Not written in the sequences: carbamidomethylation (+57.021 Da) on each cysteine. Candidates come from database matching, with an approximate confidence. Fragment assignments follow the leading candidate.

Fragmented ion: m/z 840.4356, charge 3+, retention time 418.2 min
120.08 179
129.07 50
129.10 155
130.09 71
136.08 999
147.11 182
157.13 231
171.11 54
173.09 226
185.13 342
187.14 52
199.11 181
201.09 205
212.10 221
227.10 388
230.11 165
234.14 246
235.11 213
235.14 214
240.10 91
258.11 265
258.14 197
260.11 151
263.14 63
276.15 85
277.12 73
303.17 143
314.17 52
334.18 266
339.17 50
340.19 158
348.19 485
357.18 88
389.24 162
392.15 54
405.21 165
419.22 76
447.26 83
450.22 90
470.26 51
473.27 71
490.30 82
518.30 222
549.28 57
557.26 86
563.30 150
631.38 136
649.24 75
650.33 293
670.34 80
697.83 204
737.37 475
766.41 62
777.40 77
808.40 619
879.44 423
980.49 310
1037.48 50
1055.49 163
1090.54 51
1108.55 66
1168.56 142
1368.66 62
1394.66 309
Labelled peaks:
| m/z | ion |
|---|---|
| 147.11 | y1 +K |
| 234.14 | y2 +S |
| 450.22 | y4 +TD |
| 549.28 | y5 +V |
| 777.40 | y7 +DL |
| 1055.49 | y9 +YD |
| 1168.56 | y10 +L |
| 1394.66 | y12 +PE |
| 697.83 | y12++ |
| 201.09 | b2 +AE |
| 314.17 | b3 +L |
| 557.26 | b5 +NE |
| 670.34 | b6 +L |
| 129.10 | y1-H2O |
| 130.09 | y1-NH3 |
| 1037.48 | y9-H2O |
| 173.09 | a2 |
| 339.17 | internal ELN-H2O |
| 340.19 | internal LPE |
| 357.18 | internal ELN |
| 470.26 | internal LNEL |
| 136.08 | imm(Y) |
Peptide call: AELNELLQTLPELYDDLVTDSK, very likely, 90%
PTMs: none; Elemental formula: C111H179N25O41; Calculated mass: 2518.2690 Da; Backbone bonds with an ion: 12 of 21; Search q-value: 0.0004; From protein: CDK5 regulatory subunit-associated protein 3 (TRIADDRAFT_50915, B3S8S3)
Probably mixed in: LAYVALDFEQEMQTAASSSSLEK (3+), giving b2 185.13, y2 276.15, b3 348.19, y3 389.24, b4 447.26, b5 518.30, y5 563.30, b6 631.38, y6 650.33, y7 737.37, y8 808.40, y9 879.44, y10 980.49, y11 1108.55

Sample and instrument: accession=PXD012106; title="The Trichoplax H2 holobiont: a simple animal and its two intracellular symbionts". Taxonomy: Trichoplax sp. H2. Protease for the digest: trypsin. Acquisition: HCD on Q Exactive.